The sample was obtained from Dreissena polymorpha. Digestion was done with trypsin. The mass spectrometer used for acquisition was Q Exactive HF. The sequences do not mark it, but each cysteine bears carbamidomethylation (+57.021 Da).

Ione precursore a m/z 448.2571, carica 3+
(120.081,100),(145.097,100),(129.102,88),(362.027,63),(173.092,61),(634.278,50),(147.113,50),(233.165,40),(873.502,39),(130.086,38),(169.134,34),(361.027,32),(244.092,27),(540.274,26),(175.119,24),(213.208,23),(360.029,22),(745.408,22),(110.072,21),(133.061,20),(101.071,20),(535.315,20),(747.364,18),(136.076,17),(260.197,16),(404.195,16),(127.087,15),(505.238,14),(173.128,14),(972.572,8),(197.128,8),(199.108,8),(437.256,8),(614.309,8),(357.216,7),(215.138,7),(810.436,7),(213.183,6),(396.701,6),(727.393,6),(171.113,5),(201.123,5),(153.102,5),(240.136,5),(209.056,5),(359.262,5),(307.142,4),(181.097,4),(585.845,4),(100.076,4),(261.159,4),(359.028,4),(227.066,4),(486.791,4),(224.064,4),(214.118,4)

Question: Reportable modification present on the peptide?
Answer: None.

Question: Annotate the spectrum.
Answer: 147.11 is y1 | 260.20 is y2 | 359.26 is y3 | 745.41 is y6 | 873.50 is y7 | 437.26 is y7 2+ | 972.57 is y8 | 486.79 is y8 2+ | 535.32 is y9 2+ | 357.22 is y9 3+ | 585.85 is y10 2+ | 173.09 is b2 | 727.39 is b7 | 129.10 is y1-H2O | 130.09 is y1-NH3 | 145.10 is a2 | 101.07 is imm. Q

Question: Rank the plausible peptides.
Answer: {"TATPVKEQEVIK": "99%"}